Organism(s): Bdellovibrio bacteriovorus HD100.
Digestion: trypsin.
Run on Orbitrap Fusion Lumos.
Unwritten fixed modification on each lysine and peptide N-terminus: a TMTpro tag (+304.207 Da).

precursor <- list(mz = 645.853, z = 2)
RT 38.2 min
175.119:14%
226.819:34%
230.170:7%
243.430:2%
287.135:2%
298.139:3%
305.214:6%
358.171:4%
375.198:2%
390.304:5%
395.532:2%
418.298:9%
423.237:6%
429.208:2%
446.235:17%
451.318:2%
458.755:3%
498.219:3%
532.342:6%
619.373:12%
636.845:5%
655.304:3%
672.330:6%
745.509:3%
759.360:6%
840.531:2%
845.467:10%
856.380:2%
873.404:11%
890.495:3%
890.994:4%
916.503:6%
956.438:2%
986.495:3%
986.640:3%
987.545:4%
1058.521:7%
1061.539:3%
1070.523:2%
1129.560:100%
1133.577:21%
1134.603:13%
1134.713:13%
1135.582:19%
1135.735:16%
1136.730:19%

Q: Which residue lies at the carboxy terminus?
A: R = arginine.

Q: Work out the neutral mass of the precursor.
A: 1289.691 Da. Working: subtract the proton mass 1.00728 from the m/z, then multiply by 2.

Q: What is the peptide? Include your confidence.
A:
1) LNSPEAAER	high

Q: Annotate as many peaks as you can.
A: y1 175.119; y2-NH3 287.135; internal PEA 298.139; whole tag 305.214; y3-NH3 358.171; y3 375.198; a1 390.304; b1 418.298; y4-NH3 429.208; y4 446.235; internal PEAAE 498.219; b2 532.342; b3 619.373; p-H2O^2 636.845; y6-NH3 655.304; y6 672.330; y7 759.360; b5 845.467; y8-NH3 856.380; y8 873.404; b6 916.503; b7 987.545

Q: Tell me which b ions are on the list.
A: b1, b2, b3, b5, b6 and b7.

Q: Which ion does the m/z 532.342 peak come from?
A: m/z 532.342 = b2; the first 2 residues (LN), charge 1+.

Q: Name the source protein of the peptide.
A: Membrane-bound lytic murein transglycosylase, putative (Bd3243, Q6MIC1), residues 135 to 143.

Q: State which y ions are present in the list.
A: y1, y3, y4, y6, y7 and y8.